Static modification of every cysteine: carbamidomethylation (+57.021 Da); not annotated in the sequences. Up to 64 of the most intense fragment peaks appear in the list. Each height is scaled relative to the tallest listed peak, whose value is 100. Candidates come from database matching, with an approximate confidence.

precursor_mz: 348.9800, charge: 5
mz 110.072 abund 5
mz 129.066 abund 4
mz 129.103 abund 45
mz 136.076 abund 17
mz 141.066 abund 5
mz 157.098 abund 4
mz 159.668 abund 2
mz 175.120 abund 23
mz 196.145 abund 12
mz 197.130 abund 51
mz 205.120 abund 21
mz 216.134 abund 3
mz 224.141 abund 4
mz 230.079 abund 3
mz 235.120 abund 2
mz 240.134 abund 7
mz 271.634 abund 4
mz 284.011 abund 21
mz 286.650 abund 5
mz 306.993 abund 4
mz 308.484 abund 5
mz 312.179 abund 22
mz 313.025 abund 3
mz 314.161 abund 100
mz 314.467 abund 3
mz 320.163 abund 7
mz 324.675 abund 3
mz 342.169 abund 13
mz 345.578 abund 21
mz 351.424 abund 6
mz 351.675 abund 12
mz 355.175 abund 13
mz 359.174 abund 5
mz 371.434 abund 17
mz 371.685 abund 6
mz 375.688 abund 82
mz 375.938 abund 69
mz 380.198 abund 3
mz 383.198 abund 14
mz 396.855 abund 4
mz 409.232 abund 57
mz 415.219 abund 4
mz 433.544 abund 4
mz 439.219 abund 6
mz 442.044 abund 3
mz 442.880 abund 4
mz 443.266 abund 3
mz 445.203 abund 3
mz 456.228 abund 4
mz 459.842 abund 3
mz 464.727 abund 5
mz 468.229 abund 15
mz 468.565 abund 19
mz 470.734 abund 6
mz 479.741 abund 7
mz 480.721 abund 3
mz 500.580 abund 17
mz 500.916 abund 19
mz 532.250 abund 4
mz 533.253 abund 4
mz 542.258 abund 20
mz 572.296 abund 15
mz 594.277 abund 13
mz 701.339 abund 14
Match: QLPSKNDEKEYPHR
Certainty: confident
Alternatives: n/a
Molecular formula: C75H117N23O25
Calculated mass: 1739.8591 Da
Error: +2.6 ppm
Explained intensity: 41%
Bond coverage: 11 of 13
Neutral mass: 1739.864 Da
Order not fixed by the main ion series: Q1-L2, N6-D7
Ion assignments:
mz 110.072 abund 5 "immonium H"
mz 129.066 abund 4 "none"
mz 129.103 abund 45 "none"
mz 136.076 abund 17 "immonium Y"
mz 141.066 abund 5 "none"
mz 157.098 abund 4 "none"
mz 159.668 abund 2 "none"
mz 175.120 abund 23 "y1"
mz 196.145 abund 12 "none"
mz 197.130 abund 51 "none"
mz 205.120 abund 21 "y3++"
mz 216.134 abund 3 "none"
mz 224.141 abund 4 "b2-H2O"
mz 230.079 abund 3 "none"
mz 235.120 abund 2 "none"
mz 240.134 abund 7 "none"
mz 271.634 abund 4 "none"
mz 284.011 abund 21 "none"
mz 286.650 abund 5 "y4++"
mz 306.993 abund 4 "none"
mz 308.484 abund 5 "none"
mz 312.179 abund 22 "y2"
mz 313.025 abund 3 "none"
mz 314.161 abund 100 "none"
mz 314.467 abund 3 "none"
mz 320.163 abund 7 "y7+++"
mz 324.675 abund 3 "none"
mz 342.169 abund 13 "y5-H2O++"
mz 345.578 abund 21 "p-NH3^5"
mz 351.424 abund 6 "none"
mz 351.675 abund 12 "none"
mz 355.175 abund 13 "none"
mz 359.174 abund 5 "none"
mz 371.434 abund 17 "none"
mz 371.685 abund 6 "none"
mz 375.688 abund 82 "none"
mz 375.938 abund 69 "none"
mz 380.198 abund 3 "none"
mz 383.198 abund 14 "b7-H2O++"
mz 396.855 abund 4 "none"
mz 409.232 abund 57 "y3"
mz 415.219 abund 4 "y6++"
mz 433.544 abund 4 "none"
mz 439.219 abund 6 "y10+++"
mz 442.044 abund 3 "none"
mz 442.880 abund 4 "none"
mz 443.266 abund 3 "none"
mz 445.203 abund 3 "SKND internal"
mz 456.228 abund 4 "none"
mz 459.842 abund 3 "none"
mz 464.727 abund 5 "none"
mz 468.229 abund 15 "y11+++"
mz 468.565 abund 19 "y11+++ isotope"
mz 470.734 abund 6 "y7-H2O++"
mz 479.741 abund 7 "y7++"
mz 480.721 abund 3 "none"
mz 500.580 abund 17 "y12+++"
mz 500.916 abund 19 "y12+++ isotope"
mz 532.250 abund 4 "none"
mz 533.253 abund 4 "none"
mz 542.258 abund 20 "PSKND internal"
mz 572.296 abund 15 "y4"
mz 594.277 abund 13 "y9++"
mz 701.339 abund 14 "y5"

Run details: Derived from Homo sapiens. Fragmentation = HCD.